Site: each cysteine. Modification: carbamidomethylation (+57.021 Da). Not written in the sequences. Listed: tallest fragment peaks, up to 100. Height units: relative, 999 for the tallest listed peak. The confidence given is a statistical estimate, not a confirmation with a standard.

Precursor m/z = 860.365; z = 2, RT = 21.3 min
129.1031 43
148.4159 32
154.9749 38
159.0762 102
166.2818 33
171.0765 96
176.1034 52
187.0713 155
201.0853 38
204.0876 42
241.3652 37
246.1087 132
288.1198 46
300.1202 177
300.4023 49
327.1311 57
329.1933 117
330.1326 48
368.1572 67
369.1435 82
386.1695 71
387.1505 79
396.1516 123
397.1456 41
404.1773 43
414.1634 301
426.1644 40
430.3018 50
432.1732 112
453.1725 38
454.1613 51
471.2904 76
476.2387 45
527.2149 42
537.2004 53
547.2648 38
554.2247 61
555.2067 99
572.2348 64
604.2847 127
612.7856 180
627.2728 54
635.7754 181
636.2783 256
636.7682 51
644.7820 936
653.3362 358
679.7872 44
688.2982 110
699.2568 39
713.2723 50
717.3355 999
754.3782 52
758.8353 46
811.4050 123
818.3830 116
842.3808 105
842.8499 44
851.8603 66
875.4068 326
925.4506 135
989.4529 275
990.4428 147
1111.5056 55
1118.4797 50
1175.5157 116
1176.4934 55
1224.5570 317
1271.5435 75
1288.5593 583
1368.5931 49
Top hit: GETGSP[+15.9949]GENGTP[+15.9949]GAM[+15.9949]GPR - fairly high
Calculated monoisotopic mass: 1718.7166 Da
Protein match: Col1a1 (Col1a1, D0PQG1)
Measured neutral mass: 1718.715 Da
Peak annotations:
* 717.34 = y_7
* 644.78 = y_13^2
* 1288.56 = y_13
* 653.34 = y_7-CH4SO
* 875.41 = y_9
* 1224.56 = y_13-CH4SO
* 414.16 = b_5-H2O
* 989.45 = y_10
* 636.28 = y_13-NH3^2
* 635.78 = y_13-H2O^2
* 612.79 = y_13-CH4SO^2
* 300.12 = int(P[+15.9949]GE)
* 187.07 = b_2
* 925.45 = y_10-CH4SO
* 246.11 = int(TGS)
* 604.28 = y_6
* 811.41 = y_9-CH4SO
* 329.19 = y_3
* 818.38 = y_8
* 1175.52 = y_12
* 432.17 = b_5
* 688.30 = y_14^2
* 159.08 = a_2
* 171.08 = int(P[+15.9949]G)
* 387.15 = int(SP[+15.9949]GE)
* 1271.54 = y_13-NH3
* 386.17 = int(NGTP[+15.9949])
* 851.86 = parent-NH3^2
* 572.23 = int(P[+15.9949]GENGT)
* 327.13 = b_4-H2O
* 1111.51 = y_12-CH4SO
* 713.27 = b_8-H2O
* 1118.48 = y_11
* 288.12 = b_3
* 679.79 = y_14-NH3^2
* 404.18 = a_5
* 527.21 = b_6-H2O
* 201.09 = int(SP[+15.9949])
* 547.26 = y_5

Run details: Sample details: organism: Leucoraja erinacea (little skate); material: ampullae of Lorenzini hydrogel; extract: tryptic digest, MCX solid phase extraction. Digest: trypsin. Precursor fragmentation: HCD.